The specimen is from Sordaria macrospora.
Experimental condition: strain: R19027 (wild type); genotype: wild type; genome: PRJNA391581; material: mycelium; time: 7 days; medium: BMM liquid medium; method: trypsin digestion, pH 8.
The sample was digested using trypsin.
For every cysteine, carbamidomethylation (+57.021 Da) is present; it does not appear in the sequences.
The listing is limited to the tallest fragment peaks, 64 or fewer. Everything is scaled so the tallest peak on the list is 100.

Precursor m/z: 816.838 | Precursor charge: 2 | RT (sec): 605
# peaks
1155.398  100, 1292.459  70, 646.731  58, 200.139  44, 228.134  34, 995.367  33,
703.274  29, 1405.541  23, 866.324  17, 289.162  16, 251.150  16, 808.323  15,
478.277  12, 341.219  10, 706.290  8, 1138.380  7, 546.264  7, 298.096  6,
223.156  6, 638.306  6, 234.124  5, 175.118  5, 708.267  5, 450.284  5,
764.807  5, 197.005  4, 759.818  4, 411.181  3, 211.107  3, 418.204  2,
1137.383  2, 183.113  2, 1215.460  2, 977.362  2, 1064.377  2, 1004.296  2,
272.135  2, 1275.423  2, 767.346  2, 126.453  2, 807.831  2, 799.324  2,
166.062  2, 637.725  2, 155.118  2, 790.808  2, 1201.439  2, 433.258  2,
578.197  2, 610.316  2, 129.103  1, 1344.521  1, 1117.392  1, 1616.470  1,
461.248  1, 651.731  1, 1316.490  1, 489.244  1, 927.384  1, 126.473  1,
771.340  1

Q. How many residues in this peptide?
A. 13 residues in total.

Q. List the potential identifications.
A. NILHCECCGAENR 0.99

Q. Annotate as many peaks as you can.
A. y1 175.118 | a2 200.139 | b2-NH3 211.107 | int. LH-CO 223.156 | b2 228.134 | int. LH 251.150 | y2-NH3 272.135 | y2 289.162 | int. HC 298.096 | b3 341.219 | int. LHC 411.181 | y3 418.204 | a4 450.284 | b4-NH3 461.248 | b4 478.277 | y4 489.244 | y5 546.264 | y9++ 578.197 | a5 610.316 | y10-H2O++ 637.725 | b5 638.306 | y10++ 646.731 | y11++ 703.274 | y6 706.290 | y12++ 759.818 | b6 767.346 | precursor-H2O++ 807.831 | precursor-NH3++ 808.323 | y7 866.324 | b7 927.384 | y8-H2O 977.362 | y8 995.367 | y9-H2O 1137.383 | y9-NH3 1138.380 | y9 1155.398 | b10 1215.460 | y10-NH3 1275.423 | y10 1292.459 | b11 1344.521 | y11 1405.541

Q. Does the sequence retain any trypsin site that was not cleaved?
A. It has none.

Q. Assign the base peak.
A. The signal at m/z 1155.398 is annotated y9: the last 9 residues (CECCGAENR), charge 1+.